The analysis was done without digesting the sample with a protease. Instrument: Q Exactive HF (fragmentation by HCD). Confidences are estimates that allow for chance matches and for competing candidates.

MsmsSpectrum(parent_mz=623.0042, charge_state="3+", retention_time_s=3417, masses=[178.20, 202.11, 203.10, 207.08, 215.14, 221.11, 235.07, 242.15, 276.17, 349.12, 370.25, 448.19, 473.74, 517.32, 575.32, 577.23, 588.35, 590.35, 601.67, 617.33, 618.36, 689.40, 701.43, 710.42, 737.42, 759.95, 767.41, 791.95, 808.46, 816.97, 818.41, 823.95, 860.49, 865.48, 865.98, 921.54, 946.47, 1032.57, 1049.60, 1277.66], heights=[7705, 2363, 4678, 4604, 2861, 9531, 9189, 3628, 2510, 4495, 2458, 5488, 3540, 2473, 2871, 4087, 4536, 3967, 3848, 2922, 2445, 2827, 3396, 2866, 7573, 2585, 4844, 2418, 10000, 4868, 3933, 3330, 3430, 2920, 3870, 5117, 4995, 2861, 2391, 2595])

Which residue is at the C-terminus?
Threonine, i.e. T.

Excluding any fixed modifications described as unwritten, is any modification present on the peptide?
Yes. Mods: oxidation on M1.

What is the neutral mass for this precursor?
The m/z less the proton mass (1.00728), all multiplied by 3, is 1865.991 Da.

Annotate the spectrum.
221.11: y2, 590.35: y5, 737.42: y6, 808.46: y7, 921.54: y8, 1049.60: y9, 710.42: y12^2+, 759.95: y13^2+, 816.97: y14^2+, 860.49: y15^2+, 235.07: b2, 349.12: b3, 448.19: b4, 577.23: b5, 818.41: b7, 946.47: b8, 473.74: b8^2+, 1277.66: b11, 767.41: b13^2+, 823.95: b14^2+, 203.10: y2-18, 1032.57: y9-17, 865.48: b15-18^2+, 207.08: a2, 601.67: p-64^3+, 617.33: p-17^3+, 215.14: IT internal, 242.15: IQ internal, 276.17: FK internal, 370.25: KIQ internal, 517.32: FKQI internal, 865.98: b15-18^2+ 13C

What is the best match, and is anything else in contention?
M[+15.9949]SNVEKIQLAFKQITT
Probability correct: 99%
Next best: n/a

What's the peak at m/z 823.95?
mz=823.95; ion=b14^2+; description=the first 14 residues (MSNVEKIQLAFKQI), charge 2+